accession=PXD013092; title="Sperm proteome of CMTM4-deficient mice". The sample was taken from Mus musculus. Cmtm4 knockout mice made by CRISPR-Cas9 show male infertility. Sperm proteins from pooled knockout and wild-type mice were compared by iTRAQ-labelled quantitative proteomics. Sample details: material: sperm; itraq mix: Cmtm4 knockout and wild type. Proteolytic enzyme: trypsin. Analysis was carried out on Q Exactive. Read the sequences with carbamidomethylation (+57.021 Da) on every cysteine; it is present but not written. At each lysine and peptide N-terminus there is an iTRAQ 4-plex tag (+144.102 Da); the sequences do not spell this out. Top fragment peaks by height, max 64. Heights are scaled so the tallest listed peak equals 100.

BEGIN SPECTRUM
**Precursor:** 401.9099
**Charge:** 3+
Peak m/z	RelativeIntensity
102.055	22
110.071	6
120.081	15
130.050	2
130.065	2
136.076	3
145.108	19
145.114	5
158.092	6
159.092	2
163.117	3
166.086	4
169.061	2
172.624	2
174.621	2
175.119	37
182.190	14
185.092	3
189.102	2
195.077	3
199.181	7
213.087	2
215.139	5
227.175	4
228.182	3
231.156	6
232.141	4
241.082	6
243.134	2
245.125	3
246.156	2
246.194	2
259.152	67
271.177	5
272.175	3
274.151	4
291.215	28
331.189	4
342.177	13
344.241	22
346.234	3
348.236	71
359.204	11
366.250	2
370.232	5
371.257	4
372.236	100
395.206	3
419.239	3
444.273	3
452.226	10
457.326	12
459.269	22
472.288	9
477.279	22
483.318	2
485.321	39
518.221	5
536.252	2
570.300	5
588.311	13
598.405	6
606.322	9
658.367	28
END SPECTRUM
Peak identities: 102.055 -> E immonium | 145.108 -> whole tag | 174.621 -> y2 2+ | 199.181 -> internal II-CO | 215.139 -> internal LE-CO | 227.175 -> internal II | 231.156 -> a1 | 243.134 -> internal LE | 259.152 -> b1 | 291.215 -> y1 | 344.241 -> a2 | 348.236 -> y2 | 372.236 -> b2 | 457.326 -> a3 | 459.269 -> y3-H2O | 477.279 -> y3 | 485.321 -> b3 | 588.311 -> y4-H2O | 598.405 -> b4 | 606.322 -> y4
Call: NIILEEGK, 0.99
Modified residues: only the fixed ones | Elemental formula: C48[13C]6H94N12[15N]2O16 | Theoretical neutral mass: 1202.7114 Da | Error: -2.9 ppm | Share of listed intensity explained: 65% | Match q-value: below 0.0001 | Protein's organism: Mus musculus | Observed mass: 1202.708 Da | Residues the ladder does not order: none